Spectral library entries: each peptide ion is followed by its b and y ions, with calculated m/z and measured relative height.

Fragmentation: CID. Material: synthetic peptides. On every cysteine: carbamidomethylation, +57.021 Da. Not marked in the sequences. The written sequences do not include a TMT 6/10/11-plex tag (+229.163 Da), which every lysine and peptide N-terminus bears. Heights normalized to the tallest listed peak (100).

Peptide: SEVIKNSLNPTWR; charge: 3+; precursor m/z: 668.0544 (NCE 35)
231.627:1 = y3^2
317.202:5 = b1
361.198:3 = y2
446.245:14 = b2
462.246:2 = y3
494.254:4 = y8^2
508.331:17 = b5^2
545.313:13 = b3
559.299:20 = y4
565.353:14 = b6^2
608.869:23 = b7^2
658.397:15 = b4
672.883:3 = y9^2
673.342:6 = y5
722.432:100 = b9^2
729.425:13 = y10^2
770.959:5 = b10^2
778.959:23 = y11^2
786.426:10 = y6
821.482:27 = b11^2
843.480:12 = y12^2
873.458:8 = y7
914.522:29 = b12^2
987.501:8 = y8
1015.655:2 = b5
1443.857:1 = b9

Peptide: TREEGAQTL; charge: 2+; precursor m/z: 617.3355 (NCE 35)
233.150:9 = y2
331.218:3 = b1
361.208:2 = y3
373.206:33 = b4^2
401.716:6 = b5^2
437.235:12 = b6^2
487.319:39 = b2
489.267:2 = y5
501.264:100 = b7^2
551.788:61 = b8^2
745.404:14 = b4
747.352:2 = y7
802.426:3 = b5
873.463:14 = b6
903.453:3 = y8
1001.521:23 = b7
1102.569:2 = b8

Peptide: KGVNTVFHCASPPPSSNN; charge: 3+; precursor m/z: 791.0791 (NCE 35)
479.808:2 = b5^2
518.221:4 = y5
529.342:4 = b6^2
587.428:3 = b1
602.876:4 = b7^2
615.273:8 = y6
657.780:3 = y12^2
671.406:13 = b8^2
712.326:44 = y7
743.518:1 = b3
751.421:17 = b9^2
757.838:2 = y14^2
799.358:2 = y8
830.456:100 = b11^2
864.394:2 = y16^2
870.395:8 = y9
878.982:7 = b12^2
927.508:6 = b13^2
1019.551:5 = b15^2
1030.426:1 = y10
1057.677:2 = b6
1063.067:2 = b16^2
1204.745:3 = b7

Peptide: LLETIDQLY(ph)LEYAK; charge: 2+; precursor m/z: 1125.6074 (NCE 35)
343.254:12 = b1
376.276:30 = y1
447.313:14 = y2
456.338:15 = b2
585.381:33 = b3
604.812:1 = y7^2
610.376:22 = y3
686.429:22 = b4
726.355:2 = y9^2
739.419:17 = y4
782.897:7 = y10^2
799.513:27 = b5
833.421:5 = y11^2
852.503:31 = y5
897.942:6 = y12^2
914.540:100 = b6
954.484:5 = y13^2
1042.598:39 = b7
1095.532:70 = y6
1155.682:28 = b8
1208.617:24 = y7
1336.675:11 = y8
1398.712:16 = b9
1451.702:47 = y9
1511.796:12 = b10
1564.786:15 = y10
1640.839:15 = b11
1665.834:22 = y11
1794.876:6 = y12
1803.902:9 = b12
1874.939:14 = b13
1907.960:10 = y13

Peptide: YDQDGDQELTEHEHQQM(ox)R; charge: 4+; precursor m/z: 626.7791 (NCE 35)
322.154:1 = y2
327.815:1 = y7^3
358.169:3 = y5^2
393.234:13 = b1
422.690:5 = y6^2
442.207:7 = y10^3
450.213:3 = y3
485.221:4 = y11^3
491.220:12 = y7^2
508.260:24 = b2
527.907:18 = y12^3
555.741:19 = y8^2
566.250:14 = y13^3
578.271:9 = y4
585.257:36 = y14^3
606.265:63 = y9^2
636.319:31 = b3
642.948:2 = b14^3
662.807:100 = y10^2
666.285:2 = y16^3
685.634:3 = b15^3
704.628:2 = y17^3
715.330:3 = y5
727.328:78 = y11^2
728.321:16 = b16^3
751.346:24 = b4
777.332:4 = b17^3
791.357:31 = y12^2
808.367:13 = b5
844.373:2 = y6
848.871:8 = y13^2
877.382:14 = y14^2
895.389:2 = b13^2
923.394:17 = b6
934.895:10 = y15^2
963.919:2 = b14^2
1051.453:3 = b7
1180.496:4 = b8

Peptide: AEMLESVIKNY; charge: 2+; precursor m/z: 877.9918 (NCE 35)
301.207:9 = b1
430.250:25 = b2
561.290:25 = b3
653.382:38 = y3
674.374:31 = b4
727.892:3 = y10^2
730.433:100 = b9^2
766.466:38 = y4
787.455:84 = b10^2
803.417:47 = b5
865.534:9 = y5
890.449:16 = b6
952.567:41 = y6
989.518:19 = b7
1081.609:31 = y7
1102.602:25 = b8
1194.693:22 = y8
1325.734:19 = y9
1454.776:12 = y10

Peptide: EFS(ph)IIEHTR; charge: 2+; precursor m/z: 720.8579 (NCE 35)
276.167:9 = y2
328.180:2 = y5^2
359.213:47 = b1
413.226:92 = y3
468.221:4 = y7^2
506.281:52 = b2
541.755:16 = y8^2
542.268:81 = y4
583.278:5 = b7^2
633.802:19 = b8^2
655.352:64 = y5
768.436:100 = y6
786.364:8 = b4
899.448:60 = b5
935.435:37 = y7
1028.490:52 = b6
1082.503:22 = y8
1165.549:8 = b7
1266.597:17 = b8